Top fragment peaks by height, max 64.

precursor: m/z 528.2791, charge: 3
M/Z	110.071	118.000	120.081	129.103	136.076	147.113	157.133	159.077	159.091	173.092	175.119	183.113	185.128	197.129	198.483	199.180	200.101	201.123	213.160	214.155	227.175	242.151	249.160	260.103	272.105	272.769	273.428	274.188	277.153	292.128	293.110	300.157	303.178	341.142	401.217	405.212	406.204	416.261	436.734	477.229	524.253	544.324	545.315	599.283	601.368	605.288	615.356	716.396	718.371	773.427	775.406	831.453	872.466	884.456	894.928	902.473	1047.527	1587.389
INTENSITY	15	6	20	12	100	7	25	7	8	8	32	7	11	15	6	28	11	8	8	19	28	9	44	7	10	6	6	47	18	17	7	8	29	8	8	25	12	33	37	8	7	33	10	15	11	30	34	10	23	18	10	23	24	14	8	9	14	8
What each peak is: 136.076 [immonium Y], 159.077 [int GT], 173.092 [int TA], 175.119 [y1], 200.101 [int AQ], 214.155 [int QI-CO], 242.151 [int QI], 249.160 [a2], 277.153 [b2], 292.128 [int YQ], 303.178 [y2], 405.212 [b3], 416.261 [y3], 544.324 [y4], 615.356 [y5], 773.427 [y7], 884.456 [y8-H2O], 902.473 [y8], 1047.527 [y9-H2O]
Shortlist: {"IYQIYEGTAQIQR": "confident"}
Molecular formula: C71H111N19O22
Calculated monoisotopic mass: 1581.8151 Da
Precursor mass error: +0.2 ppm
Explained intensity: 46%
Bond coverage: 9 of 12
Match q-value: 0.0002
Protein's organism: Bos taurus
Measured neutral mass: 1581.815 Da

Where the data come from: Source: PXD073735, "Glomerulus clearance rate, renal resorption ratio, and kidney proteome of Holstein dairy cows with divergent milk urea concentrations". Species: Bos taurus. The digest was prepared with trypsin. The data come from Q Exactive HF.